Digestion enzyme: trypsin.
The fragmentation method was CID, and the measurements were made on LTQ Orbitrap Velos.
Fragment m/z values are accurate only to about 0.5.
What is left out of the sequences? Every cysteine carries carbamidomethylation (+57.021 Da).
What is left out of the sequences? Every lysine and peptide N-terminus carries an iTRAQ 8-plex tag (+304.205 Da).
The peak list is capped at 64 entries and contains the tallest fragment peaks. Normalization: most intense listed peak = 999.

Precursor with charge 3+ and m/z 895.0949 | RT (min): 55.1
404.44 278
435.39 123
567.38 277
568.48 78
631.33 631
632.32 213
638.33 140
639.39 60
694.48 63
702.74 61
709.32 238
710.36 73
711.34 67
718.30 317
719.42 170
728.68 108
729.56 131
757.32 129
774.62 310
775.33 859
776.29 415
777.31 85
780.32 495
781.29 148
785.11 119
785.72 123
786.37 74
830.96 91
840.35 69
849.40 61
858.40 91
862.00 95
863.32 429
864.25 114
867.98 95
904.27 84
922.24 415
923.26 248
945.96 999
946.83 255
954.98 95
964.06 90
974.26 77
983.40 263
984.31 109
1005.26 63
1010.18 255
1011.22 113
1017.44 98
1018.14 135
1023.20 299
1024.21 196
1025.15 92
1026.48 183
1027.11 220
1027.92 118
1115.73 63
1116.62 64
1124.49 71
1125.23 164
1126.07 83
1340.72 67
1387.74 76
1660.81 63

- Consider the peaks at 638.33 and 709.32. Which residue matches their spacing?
  Peak-to-peak difference 70.99; matches alanine (A), residue mass 71.04.

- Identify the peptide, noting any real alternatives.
  #1 VYAAATEDM[+15.9949]DCLTFGSPVLM[+15.9949]R | confident

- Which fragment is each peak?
  - 435.39: y3
- 631.33: y5
- 718.30: y6
- 775.33: y7
- 922.24: y8
- 567.38: b2
- 638.33: b3
- 709.32: b4
- 780.32: b5
- 1387.74: b10
- 694.48: b10++
- 774.62: b11++
- 1660.81: b12
- 830.96: b12++
- 954.98: b14++
- 983.40: b15++
- 1027.11: b16++
- 1125.23: b18++
- 757.32: y7-H2O
- 863.32: b6-H2O
- 945.96: b14-H2O++
- 974.26: b15-H2O++
- 1018.14: b16-H2O++
- 1023.20: y9 or y18++
- 568.48: b2 M+1
- 632.32: y5 M+1
- 639.39: b3 M+1
- 710.36: b4 M+1
- 719.42: y6 M+1
- 776.29: y7 M+1
- 781.29: b5 M+1
- 864.25: b6-H2O M+1
- 923.26: y8 M+1

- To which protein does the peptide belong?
  Flap endonuclease 1 (Fen1, Q5XIP6, Rattus norvegicus), residues 172 to 192.

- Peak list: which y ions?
  y3, y5, y6, y7 and y8.

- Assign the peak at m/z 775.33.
  m/z 775.33 represents y7, namely the last 7 residues (GSPVLMR), charge 1+.